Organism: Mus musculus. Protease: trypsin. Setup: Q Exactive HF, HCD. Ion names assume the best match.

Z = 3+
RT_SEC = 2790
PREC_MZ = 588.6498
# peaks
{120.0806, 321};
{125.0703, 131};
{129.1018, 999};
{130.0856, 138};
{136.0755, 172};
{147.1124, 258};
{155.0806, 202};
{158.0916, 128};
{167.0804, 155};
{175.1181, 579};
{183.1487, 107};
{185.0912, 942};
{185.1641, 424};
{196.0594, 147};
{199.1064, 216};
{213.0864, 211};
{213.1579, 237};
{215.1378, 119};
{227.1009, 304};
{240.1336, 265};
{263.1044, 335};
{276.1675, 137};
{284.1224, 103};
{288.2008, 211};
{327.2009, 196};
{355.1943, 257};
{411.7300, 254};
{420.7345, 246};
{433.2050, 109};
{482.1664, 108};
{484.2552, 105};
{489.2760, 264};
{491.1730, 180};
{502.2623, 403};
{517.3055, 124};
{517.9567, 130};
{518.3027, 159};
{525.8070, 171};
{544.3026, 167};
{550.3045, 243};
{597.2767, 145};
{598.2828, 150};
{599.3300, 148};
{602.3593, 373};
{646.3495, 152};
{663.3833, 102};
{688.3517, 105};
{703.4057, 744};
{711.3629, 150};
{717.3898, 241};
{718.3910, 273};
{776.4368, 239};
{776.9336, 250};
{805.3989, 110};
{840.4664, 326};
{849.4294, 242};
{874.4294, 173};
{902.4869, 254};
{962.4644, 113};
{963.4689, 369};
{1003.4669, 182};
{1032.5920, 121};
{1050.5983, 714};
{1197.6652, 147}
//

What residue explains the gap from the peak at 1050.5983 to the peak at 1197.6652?
Difference 147.0669, in line with phenylalanine (F) (residue mass 147.0684).

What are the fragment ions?
y1 +R = 175.1181; y4 +NTV = 489.2760; y5 +I = 602.3593; y6 +T = 703.4057; y7 +H = 840.4664; y7²⁺ = 420.7345; y9 +PL = 1050.5983; y9²⁺ = 525.8070; y10 +F = 1197.6652; y10²⁺ = 599.3300; y11²⁺ +K = 663.3833; y13²⁺ +PE = 776.4368; y13³⁺ = 517.9567; y14³⁺ +P = 550.3045; b2 +DP = 213.0864; y1-NH3 = 158.0916; y7-H2O²⁺ = 411.7300; y9-H2O = 1032.5920; a2 = 185.0912; internal PEK = 355.1943; internal PEKF = 502.2623; imm F = 120.0806; y13²⁺+i = 776.9336

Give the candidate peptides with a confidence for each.
#1 DPPEKFPLHTINTVR | 0.99